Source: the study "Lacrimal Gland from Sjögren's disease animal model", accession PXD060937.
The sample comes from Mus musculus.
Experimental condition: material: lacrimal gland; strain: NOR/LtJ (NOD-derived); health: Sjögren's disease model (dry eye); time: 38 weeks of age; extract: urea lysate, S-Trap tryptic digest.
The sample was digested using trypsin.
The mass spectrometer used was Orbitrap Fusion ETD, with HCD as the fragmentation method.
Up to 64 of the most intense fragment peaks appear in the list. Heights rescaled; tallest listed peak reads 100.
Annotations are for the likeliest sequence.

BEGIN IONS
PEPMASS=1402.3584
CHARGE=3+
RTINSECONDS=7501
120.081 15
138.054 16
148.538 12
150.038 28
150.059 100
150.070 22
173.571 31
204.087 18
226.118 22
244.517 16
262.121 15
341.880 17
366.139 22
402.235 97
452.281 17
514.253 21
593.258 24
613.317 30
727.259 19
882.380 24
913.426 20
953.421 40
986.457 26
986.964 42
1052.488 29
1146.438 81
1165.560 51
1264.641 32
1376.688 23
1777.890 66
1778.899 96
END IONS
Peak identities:
  402.235 y4
  882.380 y8
  953.421 y9
  1052.488 y10
  1165.560 y11
  1264.641 y12
  1777.890 y17
  593.258 b5
  1146.438 b10
  986.457 b17^2
  226.118 b2-H2O
  1778.899 b32-NH3^2
  514.253 internal-PDSTL
  613.317 internal-PDSTLV
  120.081 imm(F)
  986.964 b17^2 iso1
Assignment: KDSFDMYSGDPQLLLNFLTEIPDSTLVLVASYDDPGTK - 0.90
PTMs: none
Chemical formula: C189H290N42O64S
Calculated mass: 4204.0450 Da
Mass error: +2.0 ppm
Explained intensity: 65%
Protein: Protein FAM3D (Fam3d, P97805)
Organism: Mus musculus
Precursor neutral mass: 4204.053 Da
Order not shown by the fragments: K1-D5, M6-D10, P11-F17, L18-I21, P22-L26, S31-D34, P35-K38